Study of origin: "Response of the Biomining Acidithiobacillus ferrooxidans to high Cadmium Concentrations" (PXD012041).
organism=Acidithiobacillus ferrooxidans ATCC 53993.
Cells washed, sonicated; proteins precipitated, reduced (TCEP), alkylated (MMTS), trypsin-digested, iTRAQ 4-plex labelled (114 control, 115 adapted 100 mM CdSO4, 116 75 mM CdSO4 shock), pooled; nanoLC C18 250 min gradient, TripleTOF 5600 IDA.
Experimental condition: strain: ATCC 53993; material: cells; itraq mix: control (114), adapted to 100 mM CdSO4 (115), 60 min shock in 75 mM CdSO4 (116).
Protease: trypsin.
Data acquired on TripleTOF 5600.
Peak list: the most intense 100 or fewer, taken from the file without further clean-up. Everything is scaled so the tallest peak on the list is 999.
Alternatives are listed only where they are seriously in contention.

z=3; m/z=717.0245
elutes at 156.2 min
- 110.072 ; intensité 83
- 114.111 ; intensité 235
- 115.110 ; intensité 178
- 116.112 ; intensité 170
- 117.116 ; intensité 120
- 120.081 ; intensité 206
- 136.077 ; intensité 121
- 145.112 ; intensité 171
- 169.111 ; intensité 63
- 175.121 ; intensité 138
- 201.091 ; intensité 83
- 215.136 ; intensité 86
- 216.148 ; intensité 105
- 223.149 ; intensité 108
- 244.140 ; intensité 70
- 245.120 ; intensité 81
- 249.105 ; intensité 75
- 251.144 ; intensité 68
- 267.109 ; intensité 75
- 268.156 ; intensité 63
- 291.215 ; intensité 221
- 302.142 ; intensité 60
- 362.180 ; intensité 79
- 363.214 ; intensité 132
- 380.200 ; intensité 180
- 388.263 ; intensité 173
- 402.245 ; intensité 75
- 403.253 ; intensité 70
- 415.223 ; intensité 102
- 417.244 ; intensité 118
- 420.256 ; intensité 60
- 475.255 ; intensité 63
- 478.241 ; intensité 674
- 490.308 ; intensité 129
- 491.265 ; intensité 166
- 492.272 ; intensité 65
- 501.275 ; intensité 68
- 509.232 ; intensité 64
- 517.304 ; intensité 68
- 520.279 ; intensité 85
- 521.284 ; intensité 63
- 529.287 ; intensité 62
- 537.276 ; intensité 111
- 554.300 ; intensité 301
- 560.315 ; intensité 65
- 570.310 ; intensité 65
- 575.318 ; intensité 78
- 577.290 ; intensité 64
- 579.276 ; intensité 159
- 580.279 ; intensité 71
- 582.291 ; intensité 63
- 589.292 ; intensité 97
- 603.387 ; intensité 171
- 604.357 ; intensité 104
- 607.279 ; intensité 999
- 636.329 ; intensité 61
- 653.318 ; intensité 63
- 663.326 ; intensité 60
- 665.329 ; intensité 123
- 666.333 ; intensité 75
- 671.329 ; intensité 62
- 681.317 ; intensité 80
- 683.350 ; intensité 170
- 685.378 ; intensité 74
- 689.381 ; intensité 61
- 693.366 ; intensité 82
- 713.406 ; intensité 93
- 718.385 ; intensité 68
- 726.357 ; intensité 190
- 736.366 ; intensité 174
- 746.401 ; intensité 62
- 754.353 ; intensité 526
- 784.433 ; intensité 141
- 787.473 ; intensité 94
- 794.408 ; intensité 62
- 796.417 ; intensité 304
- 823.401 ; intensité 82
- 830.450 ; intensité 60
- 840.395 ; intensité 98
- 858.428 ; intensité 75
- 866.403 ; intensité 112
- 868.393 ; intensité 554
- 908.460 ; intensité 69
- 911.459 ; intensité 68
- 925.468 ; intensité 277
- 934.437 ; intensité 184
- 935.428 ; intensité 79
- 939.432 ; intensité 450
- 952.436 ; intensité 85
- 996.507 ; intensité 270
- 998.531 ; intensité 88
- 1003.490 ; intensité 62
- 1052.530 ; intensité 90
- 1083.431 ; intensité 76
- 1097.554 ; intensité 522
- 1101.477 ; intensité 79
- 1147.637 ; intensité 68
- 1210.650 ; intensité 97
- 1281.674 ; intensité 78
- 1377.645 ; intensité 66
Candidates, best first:
  (+144.10)-AFDEFNALTAEIEHIER [confident, 99%]
PTMs: an iTRAQ 4-plex tag on the N-terminus; Calculated mass: 2148.0609 Da; Mass error: -4.3 ppm; Bonds covered: 15 of 16; Observed mass: 2148.052 Da
Fragment matches:
- b4, 607.279
- b3, 478.241
- b6, 868.393
- b5, 754.353
- y9, 1097.554
- b7, 939.432
- y6, 796.417
- y4, 554.300
- y7, 925.468
- y8, 996.507
- reporter, 114.111
- imm F, 120.081
- a5, 726.357
- reporter, 115.110
- y5, 683.350
- reporter, 116.112
- y1, 175.121
- b2, 363.214
- y5-H2O, 665.329
- reporter, 117.116
- y3, 417.244
- y4-NH3, 537.276
- b1, 216.148
- a6, 840.395
- y10, 1210.650
- b8, 1052.530
- int LT, 215.136
- imm H, 110.072
- y11, 1281.674
- int EH, 267.109
- y5-H2O M+1, 666.333
- y7-NH3, 908.460
- int EIEH, 509.232